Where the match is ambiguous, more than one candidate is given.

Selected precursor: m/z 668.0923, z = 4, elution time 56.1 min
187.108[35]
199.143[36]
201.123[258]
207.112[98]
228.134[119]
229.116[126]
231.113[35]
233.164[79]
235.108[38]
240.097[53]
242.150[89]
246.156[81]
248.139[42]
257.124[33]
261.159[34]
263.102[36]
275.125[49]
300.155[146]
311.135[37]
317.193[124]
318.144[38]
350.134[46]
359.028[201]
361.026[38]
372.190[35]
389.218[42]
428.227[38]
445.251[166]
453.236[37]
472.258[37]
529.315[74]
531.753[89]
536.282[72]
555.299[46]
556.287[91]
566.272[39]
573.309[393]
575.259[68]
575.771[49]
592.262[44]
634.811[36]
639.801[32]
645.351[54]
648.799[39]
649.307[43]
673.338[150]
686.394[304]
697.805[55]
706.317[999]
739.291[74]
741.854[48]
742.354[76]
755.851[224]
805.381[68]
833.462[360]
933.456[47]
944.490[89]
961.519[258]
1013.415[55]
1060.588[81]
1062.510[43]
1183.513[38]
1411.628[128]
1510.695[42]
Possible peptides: {"DLAVHHPYESFDVVVQFLQQAAR": "99%"}
Mods: none | Monoisotopic mass: 2668.3398 Da | Precursor error: +0.1 ppm | Matched intensity: 79% | Backbone bonds with an ion: 17 of 22 | Neutral mass: 2668.340 Da | Residues the ladder does not order: D1-L2, V4-H5, P7-Y8, S10-F11, A22-R23
Peak assignments:
187.108[35] "unassigned"
199.143[36] "int VV"
201.123[258] "a2"
207.112[98] "int SF-CO"
228.134[119] "int VQ"
229.116[126] "b2"
231.113[35] "unassigned"
233.164[79] "int FL-CO"
235.108[38] "int SF"
240.097[53] "unassigned"
242.150[89] "int LQ"
246.156[81] "y2"
248.139[42] "unassigned"
257.124[33] "int QQ"
261.159[34] "int FL"
263.102[36] "int FD"
275.125[49] "int HH"
300.155[146] "b3"
311.135[37] "unassigned"
317.193[124] "y3"
318.144[38] "unassigned"
350.134[46] "int SFD"
359.028[201] "unassigned"
361.026[38] "unassigned"
372.190[35] "unassigned"
389.218[42] "int QFL"
428.227[38] "y4-NH3"
445.251[166] "y4"
453.236[37] "unassigned"
472.258[37] "unassigned"
529.315[74] "unassigned"
531.753[89] "b9^2"
536.282[72] "b5"
555.299[46] "unassigned"
556.287[91] "y5-NH3"
566.272[39] "unassigned"
573.309[393] "y5"
575.259[68] "unassigned"
575.771[49] "unassigned"
592.262[44] "unassigned"
634.811[36] "unassigned"
639.801[32] "b11-H2O^2"
645.351[54] "unassigned"
648.799[39] "b11^2"
649.307[43] "unassigned"
673.338[150] "b6"
686.394[304] "y6"
697.805[55] "unassigned"
706.317[999] "b12^2"
739.291[74] "int PYESFD"
741.854[48] "unassigned"
742.354[76] "unassigned"
755.851[224] "b13^2"
805.381[68] "b14^2"
833.462[360] "y7"
933.456[47] "b8"
944.490[89] "y8-NH3"
961.519[258] "y8"
1013.415[55] "unassigned"
1060.588[81] "y9"
1062.510[43] "unassigned"
1183.513[38] "unassigned"
1411.628[128] "b12"
1510.695[42] "b13"

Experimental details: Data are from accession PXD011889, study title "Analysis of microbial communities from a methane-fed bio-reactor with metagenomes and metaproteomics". Microbial communities from a methane-fed bioreactor using selenate as the electron acceptor were studied to link community members to methane oxidation and selenate reduction. Metagenomes from biological replicates served as the protein database for metaproteomic detection of expressed proteins. Sample details: organism: bioreactor microbial community (Methylocystis, Pseudoxanthomonas, Meiothermus); treatment: methane with selenate as electron acceptor. Protease for the digest: trypsin. Fragmentation: HCD; instrument: Q Exactive Plus.